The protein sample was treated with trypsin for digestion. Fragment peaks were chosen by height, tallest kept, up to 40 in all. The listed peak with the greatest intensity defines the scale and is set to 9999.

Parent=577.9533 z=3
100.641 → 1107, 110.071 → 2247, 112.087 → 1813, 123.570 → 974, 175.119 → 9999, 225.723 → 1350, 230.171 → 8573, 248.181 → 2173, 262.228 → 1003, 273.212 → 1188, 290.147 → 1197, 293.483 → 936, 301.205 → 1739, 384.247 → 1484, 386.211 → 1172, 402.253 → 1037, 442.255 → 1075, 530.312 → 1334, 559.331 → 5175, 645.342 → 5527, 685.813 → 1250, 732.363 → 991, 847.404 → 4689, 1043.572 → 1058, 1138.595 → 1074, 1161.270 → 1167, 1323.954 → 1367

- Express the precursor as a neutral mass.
  The neutral mass is 1730.838 Da, from (m/z − 1.00728) × 3.

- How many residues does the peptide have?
  Peptide length = 13 residues.

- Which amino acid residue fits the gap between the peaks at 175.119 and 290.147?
  The interval measures 115.028 and matches aspartate (D), residue mass 115.027.

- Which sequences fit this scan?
  1. [TMT6plex]-ATQDSDNPDLRDR - 99%

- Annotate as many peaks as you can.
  {"175.119": "y1", "230.171": "intact tag", "645.342": "b4", "559.331": "y4", "847.404": "b6", "112.087": "immonium R-NH3", "301.205": "b1", "384.247": "b2-H2O", "530.312": "b3", "290.147": "y2", "273.212": "a1", "386.211": "y6 2+", "402.253": "b2", "732.363": "b5"}

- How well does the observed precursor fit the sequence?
  The theoretical value, m/z 577.9535, yields a relative error of -0.3 ppm.

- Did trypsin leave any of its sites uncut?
  1 left uncut: after R11.

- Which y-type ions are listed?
  y1, y2, y4 and y6.